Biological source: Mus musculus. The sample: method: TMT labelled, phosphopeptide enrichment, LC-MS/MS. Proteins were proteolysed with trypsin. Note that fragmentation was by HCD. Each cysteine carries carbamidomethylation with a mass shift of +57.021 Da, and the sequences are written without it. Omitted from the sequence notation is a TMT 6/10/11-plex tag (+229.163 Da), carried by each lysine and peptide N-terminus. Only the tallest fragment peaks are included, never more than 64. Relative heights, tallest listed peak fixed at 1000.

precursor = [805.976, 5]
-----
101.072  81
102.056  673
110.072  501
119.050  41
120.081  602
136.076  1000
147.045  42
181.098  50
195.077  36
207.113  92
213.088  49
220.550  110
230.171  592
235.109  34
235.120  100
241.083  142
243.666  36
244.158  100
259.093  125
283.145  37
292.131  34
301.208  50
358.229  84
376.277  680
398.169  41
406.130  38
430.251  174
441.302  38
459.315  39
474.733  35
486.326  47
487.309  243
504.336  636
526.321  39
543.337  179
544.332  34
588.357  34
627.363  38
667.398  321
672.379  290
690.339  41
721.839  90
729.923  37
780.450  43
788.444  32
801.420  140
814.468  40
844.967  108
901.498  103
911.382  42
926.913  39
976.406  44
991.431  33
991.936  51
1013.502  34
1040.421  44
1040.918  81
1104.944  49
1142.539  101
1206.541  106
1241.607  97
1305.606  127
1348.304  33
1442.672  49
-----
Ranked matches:
#1 AELEEM(ox)EEVHPS(ph)DEEEEETKAESFYQK, 99%
Chemical formula: C161[13C]12H265N35[15N]3O67PS
Monoisotopic mass: 4024.8269 Da
Share of listed intensity explained: 91%
Backbone bonds with an ion: 19 of 26
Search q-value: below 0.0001
Measured neutral mass: 4024.844 Da
Assigned peaks:
- y1, 376.277
- y2, 504.336
- y3, 667.398
- y4, 814.468
- y5, 901.498
- y8^2, 729.923
- y9^2, 780.450
- y10^2, 844.967
- b1, 301.208
- b2, 430.251
- b3, 543.337
- b4, 672.379
- b5, 801.420
- b8, 1206.541
- b9, 1305.606
- b10, 1442.672
- b10^2, 721.839
- b13^2, 911.382
- b15^2, 1040.421
- b16^2, 1104.944
- y2-H2O, 486.326
- y2-NH3, 487.309
- y2-NH3^2, 244.158
- b7-CH4SO, 1013.502
- b8-CH4SO, 1142.539
- b9-CH4SO, 1241.607
- b14-H3PO4^2, 926.913
- b15-H3PO4^2, 991.431
- int(SF-CO), 207.113
- int(SF), 235.109
- int(HP), 235.120
- int(EE-H2O), 241.083
- int(EE), 259.093
- int(YQ), 292.131
- int(EEM(ox)), 406.130
- int(TK-H2O), 441.302
- int(TK), 459.315
- int(ETK), 588.357
- imm. Q, 101.072
- imm. E, 102.056
- imm. H, 110.072
- imm. F, 120.081
- imm. Y, 136.076
- whole tag, 230.171
- b15-H3PO4^2 isotope, 991.936
- b15^2 isotope, 1040.918